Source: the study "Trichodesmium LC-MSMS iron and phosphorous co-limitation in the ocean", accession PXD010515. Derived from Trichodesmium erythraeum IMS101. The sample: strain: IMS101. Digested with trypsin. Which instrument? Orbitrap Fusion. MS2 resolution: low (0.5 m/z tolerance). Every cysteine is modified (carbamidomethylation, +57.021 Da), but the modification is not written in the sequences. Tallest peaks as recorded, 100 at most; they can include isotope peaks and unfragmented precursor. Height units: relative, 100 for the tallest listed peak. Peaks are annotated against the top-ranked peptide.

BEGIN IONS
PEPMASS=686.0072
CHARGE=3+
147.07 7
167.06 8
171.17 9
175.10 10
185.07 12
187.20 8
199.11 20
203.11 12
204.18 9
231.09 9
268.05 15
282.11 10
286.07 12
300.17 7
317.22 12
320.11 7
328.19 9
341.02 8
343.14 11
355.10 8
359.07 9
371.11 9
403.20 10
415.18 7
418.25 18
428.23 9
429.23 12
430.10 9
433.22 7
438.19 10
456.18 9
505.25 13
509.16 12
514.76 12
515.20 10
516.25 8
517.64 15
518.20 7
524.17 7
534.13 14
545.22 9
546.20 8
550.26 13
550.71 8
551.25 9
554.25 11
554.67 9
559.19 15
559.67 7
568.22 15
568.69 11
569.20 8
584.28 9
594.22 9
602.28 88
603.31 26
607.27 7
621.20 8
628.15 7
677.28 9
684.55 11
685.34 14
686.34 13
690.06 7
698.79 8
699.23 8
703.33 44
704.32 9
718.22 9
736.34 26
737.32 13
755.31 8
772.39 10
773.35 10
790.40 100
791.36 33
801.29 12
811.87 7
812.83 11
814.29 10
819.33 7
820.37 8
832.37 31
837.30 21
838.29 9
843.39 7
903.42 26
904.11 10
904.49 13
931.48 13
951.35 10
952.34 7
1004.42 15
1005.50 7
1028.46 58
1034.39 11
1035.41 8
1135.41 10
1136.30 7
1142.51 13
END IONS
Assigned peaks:
ion	m/z
y1	147.07
y3	317.22
y4	418.25
y5	505.25
y6	602.28
y7	703.33
y8	790.40
y9	903.42
y10	1004.42
b2	199.11
b5	534.13
b6	621.20
b7	736.34
b8	837.30
b9	951.35
b13++	677.28
y6-H2O	584.28
y8-H2O	772.39
y8-NH3	773.35
b3-H2O	282.11
b8-H2O	819.33
b10-H2O	1034.39
b11-H2O	1135.41
b7-H2O or y14++	718.22
y6 isotope	603.31
y7 isotope	704.32
b7 isotope	737.32
y8 isotope	791.36
b8 isotope	838.29
b9 isotope	952.34
y10 isotope	1005.50
b10-H2O isotope	1035.41
b11-H2O isotope	1136.30
Assignment: TPTFSSDTNTTISTPSTLGK [near certain]
PTMs: none; Intensity explained: 46%; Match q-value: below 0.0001; Protein: Sulfite reductase [ferredoxin] (Tery_3544, Q10YP3); Residues: 677-696; Protein's organism: Trichodesmium erythraeum